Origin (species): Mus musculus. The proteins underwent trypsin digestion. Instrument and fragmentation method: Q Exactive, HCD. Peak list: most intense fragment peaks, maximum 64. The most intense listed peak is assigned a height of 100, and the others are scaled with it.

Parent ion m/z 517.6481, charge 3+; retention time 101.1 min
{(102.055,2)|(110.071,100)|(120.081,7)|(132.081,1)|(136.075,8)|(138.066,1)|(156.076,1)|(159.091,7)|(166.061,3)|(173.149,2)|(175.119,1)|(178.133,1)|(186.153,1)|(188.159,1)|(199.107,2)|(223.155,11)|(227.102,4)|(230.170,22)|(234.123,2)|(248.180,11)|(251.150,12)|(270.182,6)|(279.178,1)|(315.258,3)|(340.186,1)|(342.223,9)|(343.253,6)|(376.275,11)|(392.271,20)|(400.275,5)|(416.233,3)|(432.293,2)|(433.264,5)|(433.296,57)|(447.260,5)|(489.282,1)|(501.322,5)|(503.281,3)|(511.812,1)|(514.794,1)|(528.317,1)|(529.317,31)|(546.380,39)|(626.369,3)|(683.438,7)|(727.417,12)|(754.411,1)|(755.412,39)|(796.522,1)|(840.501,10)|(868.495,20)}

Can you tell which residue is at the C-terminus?
Lysine (K).

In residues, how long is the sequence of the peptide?
Residues: 10.

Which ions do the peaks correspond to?
376.28 (y1), 433.30 (y2), 546.38 (y3), 683.44 (y4), 342.22 (y4^2), 796.52 (y5), 511.81 (y7^2), 343.25 (b1), 400.28 (b2), 529.32 (b3), 626.37 (b4), 755.41 (b5), 868.50 (b6), 503.28 (b7^2), 315.26 (a1), 501.32 (a3), 727.42 (a5), 840.50 (a6), 199.11 (int(EP-28)), 223.16 (int(LH-28)), 227.10 (int(EP)), 251.15 (int(LH)), 340.19 (int(PEL)), 102.06 (imm. E), 110.07 (imm. H), 230.17 (cleaved tag)

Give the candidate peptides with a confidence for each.
1. (tmt)-LGEPELHLGK(tmt) (confidence 0.99)